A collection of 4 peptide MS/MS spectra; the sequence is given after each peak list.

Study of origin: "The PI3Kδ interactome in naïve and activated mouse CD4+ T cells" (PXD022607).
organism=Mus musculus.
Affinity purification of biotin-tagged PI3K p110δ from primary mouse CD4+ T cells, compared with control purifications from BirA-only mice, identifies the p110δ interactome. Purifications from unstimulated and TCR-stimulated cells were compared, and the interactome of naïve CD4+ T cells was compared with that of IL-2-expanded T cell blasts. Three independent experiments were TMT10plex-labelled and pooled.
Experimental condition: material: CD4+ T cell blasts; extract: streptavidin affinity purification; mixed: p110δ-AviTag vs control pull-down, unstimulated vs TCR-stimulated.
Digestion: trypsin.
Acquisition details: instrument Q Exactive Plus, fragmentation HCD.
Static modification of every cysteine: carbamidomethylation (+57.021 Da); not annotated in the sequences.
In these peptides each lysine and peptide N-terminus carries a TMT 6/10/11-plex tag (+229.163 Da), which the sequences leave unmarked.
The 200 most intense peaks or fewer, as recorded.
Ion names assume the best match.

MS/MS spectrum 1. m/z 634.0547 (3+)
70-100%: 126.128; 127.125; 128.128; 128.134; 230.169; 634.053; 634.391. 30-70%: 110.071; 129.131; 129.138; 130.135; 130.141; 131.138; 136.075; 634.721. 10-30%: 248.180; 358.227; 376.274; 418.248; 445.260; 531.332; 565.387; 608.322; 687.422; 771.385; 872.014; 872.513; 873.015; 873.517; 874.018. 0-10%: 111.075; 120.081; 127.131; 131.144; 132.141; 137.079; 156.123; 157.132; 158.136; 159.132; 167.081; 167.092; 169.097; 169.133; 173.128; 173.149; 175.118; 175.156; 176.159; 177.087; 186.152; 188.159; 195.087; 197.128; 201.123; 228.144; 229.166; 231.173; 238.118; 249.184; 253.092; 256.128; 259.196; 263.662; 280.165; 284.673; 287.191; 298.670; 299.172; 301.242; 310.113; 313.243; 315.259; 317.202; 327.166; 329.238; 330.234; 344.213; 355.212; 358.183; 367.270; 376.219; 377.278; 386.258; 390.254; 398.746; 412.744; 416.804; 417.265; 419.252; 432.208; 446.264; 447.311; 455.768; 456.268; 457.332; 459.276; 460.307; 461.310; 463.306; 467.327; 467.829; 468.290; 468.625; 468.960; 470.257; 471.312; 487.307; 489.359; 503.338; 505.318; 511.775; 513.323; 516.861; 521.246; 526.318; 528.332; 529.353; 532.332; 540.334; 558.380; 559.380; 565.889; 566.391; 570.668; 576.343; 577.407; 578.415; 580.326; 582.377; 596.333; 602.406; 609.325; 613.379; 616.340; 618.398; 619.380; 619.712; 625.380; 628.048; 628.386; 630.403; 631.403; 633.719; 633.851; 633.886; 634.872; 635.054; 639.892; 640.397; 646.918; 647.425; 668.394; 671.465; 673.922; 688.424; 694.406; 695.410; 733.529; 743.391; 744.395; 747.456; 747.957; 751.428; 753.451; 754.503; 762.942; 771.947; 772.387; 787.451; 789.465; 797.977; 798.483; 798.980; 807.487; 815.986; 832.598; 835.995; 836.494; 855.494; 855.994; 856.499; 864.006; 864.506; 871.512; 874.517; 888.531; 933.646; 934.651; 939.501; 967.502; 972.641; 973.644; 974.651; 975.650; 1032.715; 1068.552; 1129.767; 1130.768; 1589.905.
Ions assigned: 376.274 y(1); 733.529 y(2); 367.270 y(2)^2+; 832.598 y(3); 416.804 y(3)^2+; 933.646 y(4); 467.327 y(4)^2+; 1032.715 y(5); 516.861 y(5)^2+; 1129.767 y(6); 565.387 y(6)^2+; 646.918 y(7)^2+; 807.487 y(10)^2+; 287.191 b(1); 344.213 b(2); 445.260 b(3); 608.322 b(4); 771.385 b(5); 967.502 b(7); 1068.552 b(8); 762.942 b(10)^2+; 259.196 a(1); 417.265 a(3); 580.326 a(4); 743.391 a(5); 628.048 precursor-H2O^3+; 634.053 precursor^3+; 558.380 internal-TVK; 754.503 internal-PVTVK; 136.075 Imm-Y; 230.169 intact tag; 126.128 reporter ion; 127.125 reporter ion; 127.131 reporter ion; 128.128 reporter ion; 128.134 reporter ion; 129.131 reporter ion; 129.138 reporter ion; 130.135 reporter ion; 130.141 reporter ion; 131.138 reporter ion; 131.144 reporter ion; 132.141 reporter ion iso1; 137.079 Imm-Y iso1; 231.173 intact tag iso1; 377.278 y(1) iso1; 446.264 b(3) iso1; 467.829 y(4)^2+ iso1; 559.380 internal-TVK iso1; 565.889 y(6)^2+ iso1; 566.391 y(6)^2+ iso2; 609.325 b(4) iso1; 628.386 precursor-H2O^3+ iso1; 634.391 precursor^3+ iso1; 634.721 precursor^3+ iso2; 635.054 precursor^3+ iso3; 647.425 y(7)^2+ iso1; 744.395 a(5) iso1; 772.387 b(5) iso1; 934.651 y(4) iso1; 1130.768 y(6) iso1
Interpretation: GGTYYPVTVKK [near certain, 99%]
Calculated monoisotopic mass: 1899.1438 Da | Protein match: Methylcrotonoyl-CoA carboxylase beta chain, mitochondrial (Mccc2, Q3ULD5)

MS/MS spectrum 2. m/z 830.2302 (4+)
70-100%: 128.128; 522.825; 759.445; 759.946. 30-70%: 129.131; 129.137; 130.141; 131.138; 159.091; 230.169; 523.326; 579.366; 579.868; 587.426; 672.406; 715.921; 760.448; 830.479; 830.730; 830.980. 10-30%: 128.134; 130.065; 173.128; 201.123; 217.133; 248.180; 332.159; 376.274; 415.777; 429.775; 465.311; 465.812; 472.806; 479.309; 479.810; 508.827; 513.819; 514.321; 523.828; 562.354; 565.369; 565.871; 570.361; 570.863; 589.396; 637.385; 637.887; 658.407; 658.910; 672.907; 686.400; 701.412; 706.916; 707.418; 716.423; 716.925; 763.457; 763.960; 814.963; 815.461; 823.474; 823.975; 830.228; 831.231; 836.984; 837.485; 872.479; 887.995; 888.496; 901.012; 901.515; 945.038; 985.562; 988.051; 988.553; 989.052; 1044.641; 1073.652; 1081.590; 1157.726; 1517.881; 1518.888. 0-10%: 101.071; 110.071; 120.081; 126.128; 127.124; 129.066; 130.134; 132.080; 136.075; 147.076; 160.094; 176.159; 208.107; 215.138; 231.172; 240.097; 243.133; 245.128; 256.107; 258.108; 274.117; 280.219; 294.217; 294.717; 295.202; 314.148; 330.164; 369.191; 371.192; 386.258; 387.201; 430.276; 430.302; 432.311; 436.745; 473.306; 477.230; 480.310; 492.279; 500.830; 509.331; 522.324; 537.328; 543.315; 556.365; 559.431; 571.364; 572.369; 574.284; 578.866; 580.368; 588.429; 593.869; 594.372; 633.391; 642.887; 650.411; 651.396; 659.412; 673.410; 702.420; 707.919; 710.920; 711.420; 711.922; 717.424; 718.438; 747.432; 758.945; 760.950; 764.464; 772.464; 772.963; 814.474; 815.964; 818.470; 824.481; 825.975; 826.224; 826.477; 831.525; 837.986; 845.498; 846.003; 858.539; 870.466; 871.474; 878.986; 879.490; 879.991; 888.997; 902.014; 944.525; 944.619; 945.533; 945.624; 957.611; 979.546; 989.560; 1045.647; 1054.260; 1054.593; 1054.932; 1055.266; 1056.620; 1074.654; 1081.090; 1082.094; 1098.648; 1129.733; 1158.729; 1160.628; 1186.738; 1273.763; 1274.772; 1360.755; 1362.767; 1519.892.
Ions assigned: 376.274 y(1); 589.396 y(3); 295.202 y(3)^2+; 718.438 y(4); 472.806 y(6)^2+; 1073.652 y(7); 537.328 y(7)^2+; 1186.738 y(8); 593.869 y(8)^2+; 1273.763 y(9); 637.385 y(9)^2+; 710.920 y(10)^2+; 1517.881 y(11); 759.445 y(11)^2+; 823.474 y(12)^2+; 887.995 y(13)^2+; 988.051 y(15)^2+; 1081.090 y(16)^2+; 587.426 b(1); 294.217 b(1)^2+; 386.258 b(3)^2+; 858.539 b(4); 429.775 b(4)^2+; 957.611 b(5); 479.309 b(5)^2+; 1044.641 b(6); 522.825 b(6)^2+; 1157.726 b(7); 579.366 b(7)^2+; 672.406 b(8)^2+; 715.921 b(9)^2+; 772.464 b(10)^2+; 836.984 b(11)^2+; 901.012 b(12)^2+; 572.369 y(3)-NH3; 701.412 y(4)-NH3; 1056.620 y(7)-NH3; 814.474 y(12)-H2O^2+; 814.963 y(12)-NH3^2+; 878.986 y(13)-H2O^2+; 879.490 y(13)-NH3^2+; 979.546 y(15)-NH3^2+; 513.819 b(6)-H2O^2+; 570.361 b(7)-H2O^2+; 706.916 b(9)-H2O^2+; 763.457 b(10)-H2O^2+; 559.431 a(1); 1129.733 a(7); 825.975 precursor-NH3^4+; 830.228 precursor^4+; 173.128 internal-SL-CO; 201.123 internal-SL; 215.138 internal-LE-CO; 217.133 internal-PF-CO; 240.097 internal-EQ-H2O; 243.133 internal-LE; 245.128 internal-PF; 256.107 internal-WS-H2O; 258.108 internal-EQ; 274.117 internal-WS; 314.148 internal-PFS-H2O; 330.164 internal-SLE; 332.159 internal-PFS; 369.191 internal-SLW-H2O; 371.192 internal-LEQ; 387.201 internal-SLW; 477.230 internal-FSIE; 574.284 internal-PFSIE; 101.071 Imm-Q; 120.081 Imm-F; 159.091 Imm-W; 230.169 intact tag; 126.128 reporter ion; 127.124 reporter ion; 128.128 reporter ion; 128.134 reporter ion; 129.131 reporter ion; 129.137 reporter ion; 130.134 reporter ion; 130.141 reporter ion; 131.138 reporter ion; 160.094 Imm-W iso1; 231.172 intact tag iso1; 294.717 b(1)^2+ iso1; 430.276 b(4)^2+ iso1; 473.306 y(6)^2+ iso1; 479.810 b(5)^2+ iso1; 480.310 b(5)^2+ iso2; 514.321 b(6)-H2O^2+ iso1; 523.326 b(6)^2+ iso1; 523.828 b(6)^2+ iso2; 570.863 b(7)-H2O^2+ iso1; 571.364 b(7)-H2O^2+ iso2; 579.868 b(7)^2+ iso1; 580.368 b(7)^2+ iso2; 588.429 b(1) iso1; 594.372 y(8)^2+ iso1; 637.887 y(9)^2+ iso1; 672.907 b(8)^2+ iso1; 673.410 b(8)^2+ iso2; 702.420 y(4)-NH3 iso1; 707.418 b(9)-H2O^2+ iso1; 707.919 b(9)-H2O^2+ iso2; 711.420 y(10)^2+ iso1; 711.922 y(10)^2+ iso2; 716.423 b(9)^2+ iso1; 716.925 b(9)^2+ iso2; 717.424 b(9)^2+ iso3; 759.946 y(11)^2+ iso1; 760.448 y(11)^2+ iso2; 760.950 y(11)^2+ iso3; 763.960 b(10)-H2O^2+ iso1; 764.464 b(10)-H2O^2+ iso2; 772.963 b(10)^2+ iso1; 815.461 y(12)-NH3^2+ iso1; 815.964 y(12)-NH3^2+ iso2; 823.975 y(12)^2+ iso1; 824.481 y(12)^2+ iso2; 826.224 precursor-NH3^4+ iso1; 826.477 precursor-NH3^4+ iso2; 830.479 precursor^4+ iso1; 830.730 precursor^4+ iso2; 830.980 precursor^4+ iso3; 837.485 b(11)^2+ iso1; 837.986 b(11)^2+ iso2; 879.991 y(13)-NH3^2+ iso1; 888.496 y(13)^2+ iso1; 888.997 y(13)^2+ iso2; 901.515 b(12)^2+ iso1; 902.014 b(12)^2+ iso2; 988.553 y(15)^2+ iso1; 989.052 y(15)^2+ iso2; 989.560 y(15)^2+ iso3; 1045.647 b(6) iso1; 1074.654 y(7) iso1; 1081.590 y(16)^2+ iso1; 1082.094 y(16)^2+ iso2; 1158.729 b(7) iso1; 1274.772 y(9) iso1; 1518.888 y(11) iso1; 1519.892 y(11) iso2
Interpretation: KPSSVSLWSLEQPFSIELIEGRK [near certain, 99%]
Calculated monoisotopic mass: 3316.9003 Da

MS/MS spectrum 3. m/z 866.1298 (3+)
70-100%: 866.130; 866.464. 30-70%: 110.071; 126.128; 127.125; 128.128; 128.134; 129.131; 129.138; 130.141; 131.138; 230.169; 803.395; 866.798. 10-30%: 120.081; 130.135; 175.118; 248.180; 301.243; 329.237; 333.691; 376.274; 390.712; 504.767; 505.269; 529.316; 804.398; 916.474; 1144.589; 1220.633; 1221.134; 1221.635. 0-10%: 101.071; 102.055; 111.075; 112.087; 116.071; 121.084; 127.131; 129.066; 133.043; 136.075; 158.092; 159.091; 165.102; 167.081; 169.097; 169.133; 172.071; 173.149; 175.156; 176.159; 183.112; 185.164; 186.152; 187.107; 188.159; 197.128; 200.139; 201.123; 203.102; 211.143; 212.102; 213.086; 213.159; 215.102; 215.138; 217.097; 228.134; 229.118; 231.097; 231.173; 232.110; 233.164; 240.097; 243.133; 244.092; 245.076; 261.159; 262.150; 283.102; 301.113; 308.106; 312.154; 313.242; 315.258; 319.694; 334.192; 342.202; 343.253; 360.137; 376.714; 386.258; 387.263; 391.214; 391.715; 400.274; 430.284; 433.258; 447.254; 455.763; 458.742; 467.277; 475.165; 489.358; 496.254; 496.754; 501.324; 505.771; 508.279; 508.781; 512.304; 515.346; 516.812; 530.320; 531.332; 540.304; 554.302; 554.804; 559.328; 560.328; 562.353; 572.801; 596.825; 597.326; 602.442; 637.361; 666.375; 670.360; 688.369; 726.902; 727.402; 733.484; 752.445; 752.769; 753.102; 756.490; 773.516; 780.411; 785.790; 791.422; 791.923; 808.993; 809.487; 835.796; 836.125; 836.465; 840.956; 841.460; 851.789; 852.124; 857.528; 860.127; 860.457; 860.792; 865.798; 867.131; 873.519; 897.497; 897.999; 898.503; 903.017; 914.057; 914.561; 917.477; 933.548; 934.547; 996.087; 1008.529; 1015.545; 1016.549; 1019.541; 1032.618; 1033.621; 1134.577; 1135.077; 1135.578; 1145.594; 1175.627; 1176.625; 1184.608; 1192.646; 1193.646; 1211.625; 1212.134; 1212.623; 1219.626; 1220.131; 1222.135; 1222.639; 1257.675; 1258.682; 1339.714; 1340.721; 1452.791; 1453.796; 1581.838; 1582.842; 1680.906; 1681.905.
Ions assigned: 175.118 y(1); 773.516 y(5); 387.263 y(5)^2+; 933.548 y(6); 467.277 y(6)^2+; 1032.618 y(7); 516.812 y(7)^2+; 1192.646 y(8); 596.825 y(8)^2+; 1339.714 y(9); 670.360 y(9)^2+; 1452.791 y(10); 726.902 y(10)^2+; 1581.838 y(11); 791.422 y(11)^2+; 1680.906 y(12); 840.956 y(12)^2+; 897.497 y(13)^2+; 1019.541 y(15)^2+; 1134.577 y(17)^2+; 329.237 b(1); 430.284 b(2); 559.328 b(3); 688.369 b(4); 803.395 b(5); 916.474 b(6); 1015.545 b(7); 1144.589 b(8); 1257.675 b(9); 158.092 y(1)-NH3; 515.346 y(2)-NH3; 756.490 y(5)-NH3; 1175.627 y(8)-NH3; 301.243 a(1); 531.332 a(3); 860.127 precursor-H2O^3+; 860.457 precursor-NH3^3+; 866.130 precursor^3+; 342.202 internal-IVE; 360.137 internal-TEE; 475.165 internal-TEED; 102.055 Imm-E; 112.087 Imm-R-NH3; 120.081 Imm-F; 133.043 Imm-C(cam); 230.169 intact tag; 126.128 reporter ion; 127.125 reporter ion; 127.131 reporter ion; 128.128 reporter ion; 128.134 reporter ion; 129.131 reporter ion; 129.138 reporter ion; 130.135 reporter ion; 130.141 reporter ion; 131.138 reporter ion; 121.084 Imm-F iso1; 231.173 intact tag iso1; 560.328 b(3) iso1; 597.326 y(8)^2+ iso1; 727.402 y(10)^2+ iso1; 791.923 y(11)^2+ iso1; 804.398 b(5) iso1; 841.460 y(12)^2+ iso1; 860.792 precursor-NH3^3+ iso1; 866.464 precursor^3+ iso1; 866.798 precursor^3+ iso2; 867.131 precursor^3+ iso3; 897.999 y(13)^2+ iso1; 898.503 y(13)^2+ iso2; 917.477 b(6) iso1; 934.547 y(6) iso1; 1016.549 b(7) iso1; 1033.621 y(7) iso1; 1135.077 y(17)^2+ iso1; 1135.578 y(17)^2+ iso2; 1145.594 b(8) iso1; 1176.625 y(8)-NH3 iso1; 1193.646 y(8) iso1; 1258.682 b(9) iso1; 1340.721 y(9) iso1; 1453.796 y(10) iso1; 1582.842 y(11) iso1; 1681.905 y(12) iso1
Interpretation: VTEEDIVELFCVCGALKR [near certain, 99%]
Calculated monoisotopic mass: 2595.3806 Da | Protein match: Polymerase delta-interacting protein 3 (Poldip3, Q8BG81)

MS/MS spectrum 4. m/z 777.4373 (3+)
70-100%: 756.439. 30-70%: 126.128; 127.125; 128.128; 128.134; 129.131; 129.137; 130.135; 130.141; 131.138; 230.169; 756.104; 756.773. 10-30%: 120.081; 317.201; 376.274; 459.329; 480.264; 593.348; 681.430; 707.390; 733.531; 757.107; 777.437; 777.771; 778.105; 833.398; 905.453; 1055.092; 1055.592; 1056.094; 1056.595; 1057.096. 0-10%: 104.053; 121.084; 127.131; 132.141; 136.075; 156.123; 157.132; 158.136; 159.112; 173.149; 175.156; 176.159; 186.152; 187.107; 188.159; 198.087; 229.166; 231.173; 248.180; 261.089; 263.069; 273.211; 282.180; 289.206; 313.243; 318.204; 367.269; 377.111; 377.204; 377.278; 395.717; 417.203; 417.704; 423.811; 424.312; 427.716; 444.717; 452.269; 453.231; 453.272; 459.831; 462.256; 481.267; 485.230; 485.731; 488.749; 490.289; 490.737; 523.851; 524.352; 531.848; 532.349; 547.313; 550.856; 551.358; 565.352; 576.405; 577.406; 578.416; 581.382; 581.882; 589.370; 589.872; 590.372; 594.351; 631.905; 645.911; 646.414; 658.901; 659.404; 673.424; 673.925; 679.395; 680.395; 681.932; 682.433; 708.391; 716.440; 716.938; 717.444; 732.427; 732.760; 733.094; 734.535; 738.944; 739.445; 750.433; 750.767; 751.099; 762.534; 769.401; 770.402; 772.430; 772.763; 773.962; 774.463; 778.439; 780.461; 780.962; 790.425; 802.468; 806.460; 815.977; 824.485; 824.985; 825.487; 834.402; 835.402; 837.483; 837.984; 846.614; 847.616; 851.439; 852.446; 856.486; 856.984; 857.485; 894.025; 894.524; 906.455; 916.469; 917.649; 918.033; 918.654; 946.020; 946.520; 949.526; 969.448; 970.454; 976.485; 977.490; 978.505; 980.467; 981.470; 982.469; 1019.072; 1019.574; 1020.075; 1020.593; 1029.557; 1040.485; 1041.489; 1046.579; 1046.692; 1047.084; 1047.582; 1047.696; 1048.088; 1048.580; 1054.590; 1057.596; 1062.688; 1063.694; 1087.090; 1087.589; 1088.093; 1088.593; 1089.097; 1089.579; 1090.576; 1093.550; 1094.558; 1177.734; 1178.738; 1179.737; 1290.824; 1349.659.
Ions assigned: 376.274 y(1); 733.531 y(2); 367.269 y(2)^2+; 846.614 y(3); 423.811 y(3)^2+; 917.649 y(4); 459.329 y(4)^2+; 1046.692 y(5); 523.851 y(5)^2+; 1177.734 y(6); 589.370 y(6)^2+; 1290.824 y(7); 645.911 y(7)^2+; 681.430 y(8)^2+; 738.944 y(9)^2+; 317.201 b(1); 480.264 b(2); 593.348 b(3); 707.390 b(4); 969.448 b(6); 1040.485 b(7); 462.256 b(2)-H2O; 790.425 b(5)-CH4SO; 905.453 b(6)-CH4SO; 976.485 b(7)-CH4SO; 1089.579 b(8)-CH4SO; 1349.659 b(10)-CH4SO; 289.206 a(1); 452.269 a(2); 565.352 a(3); 679.395 a(4); 756.104 precursor-CH4SO^3+; 777.437 precursor^3+; 377.111 internal-NM[Oxidation]D; 104.053 Imm-M; 136.075 Imm-Y; 230.169 intact tag; 126.128 reporter ion; 127.125 reporter ion; 127.131 reporter ion; 128.128 reporter ion; 128.134 reporter ion; 129.131 reporter ion; 129.137 reporter ion; 130.135 reporter ion; 130.141 reporter ion; 131.138 reporter ion; 132.141 reporter ion iso1; 231.173 intact tag iso1; 318.204 b(1) iso1; 377.278 y(1) iso1; 424.312 y(3)^2+ iso1; 453.272 a(2) iso1; 459.831 y(4)^2+ iso1; 481.267 b(2) iso1; 524.352 y(5)^2+ iso1; 589.872 y(6)^2+ iso1; 590.372 y(6)^2+ iso2; 594.351 b(3) iso1; 646.414 y(7)^2+ iso1; 680.395 a(4) iso1; 681.932 y(8)^2+ iso1; 682.433 y(8)^2+ iso2; 708.391 b(4) iso1; 734.535 y(2) iso1; 739.445 y(9)^2+ iso1; 756.439 precursor-CH4SO^3+ iso1; 756.773 precursor-CH4SO^3+ iso2; 757.107 precursor-CH4SO^3+ iso3; 777.771 precursor^3+ iso1; 778.105 precursor^3+ iso2; 778.439 precursor^3+ iso3; 847.616 y(3) iso1; 906.455 b(6)-CH4SO iso1; 918.654 y(4) iso1; 970.454 b(6) iso1; 977.490 b(7)-CH4SO iso1; 1041.489 b(7) iso1; 1047.696 y(5) iso1; 1090.576 b(8)-CH4SO iso1; 1178.738 y(6) iso1; 1179.737 y(6) iso2
Interpretation: SYLNM[Oxidation]DAIMEAIKK [near certain, 99%]
Calculated monoisotopic mass: 2329.2994 Da | Protein match: Propionyl-CoA carboxylase alpha chain, mitochondrial (Pcca, Q91ZA3)